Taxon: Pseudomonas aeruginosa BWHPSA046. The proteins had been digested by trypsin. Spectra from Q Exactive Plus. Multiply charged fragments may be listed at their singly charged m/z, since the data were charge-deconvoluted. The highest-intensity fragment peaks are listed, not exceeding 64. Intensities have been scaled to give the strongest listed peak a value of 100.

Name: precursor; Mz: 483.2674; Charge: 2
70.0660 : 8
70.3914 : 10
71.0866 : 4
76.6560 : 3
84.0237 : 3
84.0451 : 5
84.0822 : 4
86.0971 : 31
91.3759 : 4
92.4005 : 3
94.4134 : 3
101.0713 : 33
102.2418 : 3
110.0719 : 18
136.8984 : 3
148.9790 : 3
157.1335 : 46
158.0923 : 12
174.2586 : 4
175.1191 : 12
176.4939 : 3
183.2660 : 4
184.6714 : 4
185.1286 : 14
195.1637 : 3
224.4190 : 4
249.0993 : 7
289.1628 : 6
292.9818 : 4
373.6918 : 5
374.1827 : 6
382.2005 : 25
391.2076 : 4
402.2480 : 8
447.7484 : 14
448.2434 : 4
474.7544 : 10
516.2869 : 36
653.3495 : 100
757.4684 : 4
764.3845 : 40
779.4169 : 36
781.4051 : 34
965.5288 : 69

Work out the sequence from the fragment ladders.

Precursor neutral mass is 964.520 Da (m/z 483.2674, charge state 2+).

y series, C-terminal residue first, counted from water plus a proton (19.018):
y1 175.1191: +156.1013 = R
y2 289.1628: +114.0437 = N
y3 402.2480: +113.0852 = L/I
y4 516.2869: +114.0389 = N
y5 653.3495: +137.0626 = H
y6 781.4051: +128.0556 = Q
Gap between the last y ion and the whole peptide (MH+): 184.12 = a mass that would fit A + L/I

Sequence with mass gaps: <184.12>QHNLNR. L stands for leucine or isoleucine, which have the same mass.

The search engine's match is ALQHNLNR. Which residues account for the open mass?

Gap 184.12 -> AL (184.121)
Peptide mass: 964.520 Da (calculated).

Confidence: 0.99
Peak assignments:
ion	m/z
immonium Q-NH3	84.0451
immonium L/I	86.0971
immonium Q	101.0713
immonium H	110.0719
a2	157.1335
y1-NH3	158.0923
y1	175.1191
b2	185.1286
y2	289.1628
y6++	391.2076
y3	402.2480
y7++	447.7484
precursor-NH3++	474.7544
y4	516.2869
y5	653.3495
y6-NH3	764.3845
y6	781.4051
precursor	965.5288